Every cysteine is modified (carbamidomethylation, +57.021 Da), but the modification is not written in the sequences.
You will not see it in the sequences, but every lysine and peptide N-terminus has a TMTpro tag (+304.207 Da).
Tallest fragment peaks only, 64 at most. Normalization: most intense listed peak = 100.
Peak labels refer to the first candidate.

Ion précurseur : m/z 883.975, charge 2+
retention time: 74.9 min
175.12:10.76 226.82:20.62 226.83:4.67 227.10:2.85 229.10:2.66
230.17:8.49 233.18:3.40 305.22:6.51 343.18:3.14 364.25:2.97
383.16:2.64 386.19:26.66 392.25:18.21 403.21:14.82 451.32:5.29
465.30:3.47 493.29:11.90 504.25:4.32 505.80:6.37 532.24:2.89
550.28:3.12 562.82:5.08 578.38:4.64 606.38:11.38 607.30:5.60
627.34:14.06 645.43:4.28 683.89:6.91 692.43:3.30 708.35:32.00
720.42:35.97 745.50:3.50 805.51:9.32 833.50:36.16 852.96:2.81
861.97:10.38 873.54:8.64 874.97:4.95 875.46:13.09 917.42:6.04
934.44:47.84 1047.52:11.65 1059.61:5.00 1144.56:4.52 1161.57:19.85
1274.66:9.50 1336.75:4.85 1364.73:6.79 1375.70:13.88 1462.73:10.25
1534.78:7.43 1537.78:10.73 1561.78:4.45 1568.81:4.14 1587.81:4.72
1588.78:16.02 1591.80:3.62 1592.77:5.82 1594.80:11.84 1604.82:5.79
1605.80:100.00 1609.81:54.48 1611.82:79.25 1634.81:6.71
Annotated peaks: y1 = 175.12, y3 = 403.21, y4 = 550.28, y5 = 607.30, y6 = 708.35, y8 = 934.44, y9 = 1047.52, y10 = 1161.57, y11 = 1274.66, y12 = 1375.70, b1 = 392.25, b2 = 493.29, b3 = 606.38, b4 = 720.42, b5 = 833.50, b7 = 1059.61, b10 = 1364.73, y3-NH3 = 386.19, y8-NH3 = 917.42, a1 = 364.25, a2 = 465.30, a3 = 578.38, a4 = 692.43, a5 = 805.51, a10 = 1336.75, precursor-H2O²⁺ = 874.97, precursor-NH3²⁺ = 875.46, internal PE = 227.10, internal PM = 229.10, internal PETGF = 532.24, intact tag = 305.22
Ranking:
1) STLNLPETGFPMR 0.99
Explained intensity: 47% | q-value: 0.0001 | Stretches of unproven order: P6-E7, P11-M12

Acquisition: Proteolysis was carried out with trypsin. The instrument was Orbitrap Fusion Lumos.